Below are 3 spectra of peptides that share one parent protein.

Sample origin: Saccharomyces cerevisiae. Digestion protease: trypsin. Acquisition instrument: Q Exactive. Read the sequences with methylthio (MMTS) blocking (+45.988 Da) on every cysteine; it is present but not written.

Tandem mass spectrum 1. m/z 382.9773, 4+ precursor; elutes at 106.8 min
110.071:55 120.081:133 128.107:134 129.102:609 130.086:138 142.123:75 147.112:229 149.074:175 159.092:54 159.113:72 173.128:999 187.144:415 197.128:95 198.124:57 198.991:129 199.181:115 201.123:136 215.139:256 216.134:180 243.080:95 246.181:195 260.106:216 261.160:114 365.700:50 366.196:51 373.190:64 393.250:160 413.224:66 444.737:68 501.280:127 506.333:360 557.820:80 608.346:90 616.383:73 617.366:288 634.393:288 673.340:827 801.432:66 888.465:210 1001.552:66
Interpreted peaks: 413.22 [y3] | 673.34 [y5] | 801.43 [y6] | 888.47 [y7] | 444.74 [y7 2+] | 1001.55 [y8] | 501.28 [y8 2+] | 557.82 [y9 2+] | 608.35 [y10 2+] | 201.12 [b2] | 173.13 [a2] | 110.07 [H immonium]
Best hit: SIITLLSKPYHTR
Estimated confidence: 99%

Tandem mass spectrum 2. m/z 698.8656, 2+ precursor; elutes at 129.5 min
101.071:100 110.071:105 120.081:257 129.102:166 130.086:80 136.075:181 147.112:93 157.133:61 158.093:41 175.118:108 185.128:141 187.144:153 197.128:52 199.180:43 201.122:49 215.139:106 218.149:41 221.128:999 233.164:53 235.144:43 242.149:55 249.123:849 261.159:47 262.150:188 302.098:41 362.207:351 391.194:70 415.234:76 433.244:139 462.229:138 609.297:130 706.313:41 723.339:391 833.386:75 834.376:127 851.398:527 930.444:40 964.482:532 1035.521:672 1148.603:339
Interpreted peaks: 175.12 [y1] | 262.15 [y2] | 391.19 [y3] | 462.23 [y4] | 609.30 [y5] | 723.34 [y6] | 851.40 [y7] | 964.48 [y8] | 1035.52 [y9] | 1148.60 [y10] | 249.12 [b2] | 362.21 [b3] | 433.24 [b4] | 158.09 [y1-NH3] | 706.31 [y6-NH3] | 833.39 [y7-H2O] | 834.38 [y7-NH3] | 415.23 [b4-H2O] | 221.13 [a2] | 157.13 [int LA-CO] | 185.13 [int LA] | 233.16 [int FL-CO] | 242.15 [int LQ] | 261.16 [int FL] | 101.07 [Q immonium] | 120.08 [F immonium]
Best hit: TFLALQNFAESR
Estimated confidence: 99%

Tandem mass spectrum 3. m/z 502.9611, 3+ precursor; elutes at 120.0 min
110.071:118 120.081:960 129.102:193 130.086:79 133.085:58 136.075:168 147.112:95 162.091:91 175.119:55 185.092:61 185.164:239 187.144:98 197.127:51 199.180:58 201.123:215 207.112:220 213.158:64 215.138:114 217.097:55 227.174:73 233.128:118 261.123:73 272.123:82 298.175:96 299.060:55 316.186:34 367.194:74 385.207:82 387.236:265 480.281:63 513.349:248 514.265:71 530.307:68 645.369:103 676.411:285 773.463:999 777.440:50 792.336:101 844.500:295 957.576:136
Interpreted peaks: 147.11 [y1] | 513.35 [y4] | 676.41 [y5] | 773.46 [y6] | 387.24 [y6 2+] | 844.50 [y7] | 957.58 [y8] | 129.10 [y1-H2O] | 130.09 [y1-NH3] | 217.10 [b2-H2O] | 207.11 [a2] | 187.14 [int TL-CO] | 197.13 [int TL-H2O] | 199.18 [int LL-CO] | 215.14 [int TL] | 227.17 [int LL] | 233.13 [int PY-CO] | 261.12 [int PY] | 298.18 [int TTL-H2O] | 316.19 [int TTL] | 530.31 [int PYIR] | 120.08 [F immonium] | 136.08 [Y immonium]
Best hit: FSTTLLAPYIRPK
Estimated confidence: 99%

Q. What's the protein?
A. SAGA complex/NuA4 acetyltransferase complex subunit TRA1 (TRA1, P38811).